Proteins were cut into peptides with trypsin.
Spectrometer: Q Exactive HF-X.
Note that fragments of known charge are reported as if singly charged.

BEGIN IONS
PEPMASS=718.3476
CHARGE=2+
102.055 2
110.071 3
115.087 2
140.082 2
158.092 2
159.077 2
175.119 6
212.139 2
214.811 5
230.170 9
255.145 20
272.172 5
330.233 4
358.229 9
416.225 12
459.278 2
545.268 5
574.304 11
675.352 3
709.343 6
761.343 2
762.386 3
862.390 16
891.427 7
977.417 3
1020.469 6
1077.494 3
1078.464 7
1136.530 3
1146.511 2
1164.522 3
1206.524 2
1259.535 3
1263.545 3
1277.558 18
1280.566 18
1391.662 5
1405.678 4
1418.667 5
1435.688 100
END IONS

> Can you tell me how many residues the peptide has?
Residue count: 11.

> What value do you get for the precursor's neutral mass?
Taking the proton mass 1.00728 off the m/z and then multiplying by 2 gives 1434.681 Da.

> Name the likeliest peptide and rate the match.
(tmt)-QTDTSEEGSPR, 0.99

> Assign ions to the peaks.
E immonium = 102.055 | y1-17 = 158.092 | y1 = 175.119 | cleaved tag = 230.170 | y2-17 = 255.145 | y2 = 272.172 | a1 = 330.233 | b1 = 358.229 | y4 = 416.225 | b2 = 459.278 | y5 = 545.268 | b3 = 574.304 | b4 = 675.352 | precursor-18(2+) = 709.343 | y7 = 761.343 | b5 = 762.386 | y8 = 862.390 | b6 = 891.427 | y9 = 977.417 | b7 = 1020.469 | b8 = 1077.494 | y10 = 1078.464 | a9 = 1136.530 | b9-18 = 1146.511 | b9 = 1164.522 | precursor = 1435.688

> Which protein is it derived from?
Beta/gamma crystallin domain-containing protein 1 (CRYBG1, Q9Y4K1), residues 177 to 187.

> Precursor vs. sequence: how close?
A theoretical m/z of 718.3468 puts the error at +1.2 ppm.

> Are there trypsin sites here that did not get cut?
The peptide contains none.

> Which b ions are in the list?
b1, b2, b3, b4, b5, b6, b7, b8 and b9.